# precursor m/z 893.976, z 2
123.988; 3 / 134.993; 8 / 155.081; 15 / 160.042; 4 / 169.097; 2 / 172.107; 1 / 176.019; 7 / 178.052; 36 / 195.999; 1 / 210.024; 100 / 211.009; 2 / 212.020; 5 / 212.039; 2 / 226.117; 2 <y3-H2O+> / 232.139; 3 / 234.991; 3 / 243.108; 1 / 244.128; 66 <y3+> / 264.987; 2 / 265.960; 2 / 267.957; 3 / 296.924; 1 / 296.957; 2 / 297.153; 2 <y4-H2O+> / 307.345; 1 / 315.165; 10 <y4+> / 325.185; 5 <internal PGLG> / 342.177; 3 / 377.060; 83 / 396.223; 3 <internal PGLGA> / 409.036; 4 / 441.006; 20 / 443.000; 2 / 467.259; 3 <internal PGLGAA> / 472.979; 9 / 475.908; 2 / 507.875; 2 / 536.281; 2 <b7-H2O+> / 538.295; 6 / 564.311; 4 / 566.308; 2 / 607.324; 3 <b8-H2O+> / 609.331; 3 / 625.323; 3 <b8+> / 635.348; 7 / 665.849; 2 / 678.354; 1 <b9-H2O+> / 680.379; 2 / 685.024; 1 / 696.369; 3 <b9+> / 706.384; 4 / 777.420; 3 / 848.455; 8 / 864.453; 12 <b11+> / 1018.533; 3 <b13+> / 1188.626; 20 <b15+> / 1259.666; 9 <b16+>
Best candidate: SLAGPAGAAPAPGLGAAAAAPGA (high, 90%)
Formula: C78H127N23O25 | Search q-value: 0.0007 | Protein match: Beta-1,3-N-acetylglucosaminyltransferase lunatic fringe (LFNG, Q8NES3) | Residues: 44-66 | Organism: Homo sapiens | Cleavage: one end was not made by the enzyme

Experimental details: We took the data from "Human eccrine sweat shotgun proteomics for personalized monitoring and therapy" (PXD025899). The sample was taken from Homo sapiens. Conditions of this sample: material: eccrine sweat; clinical group: healthy. The peptides result from digestion with trypsin. Note that the instrument was Q Exactive Plus. The peak lists were processed by MaxQuant, which moves fragments of known charge to their 1+ m/z.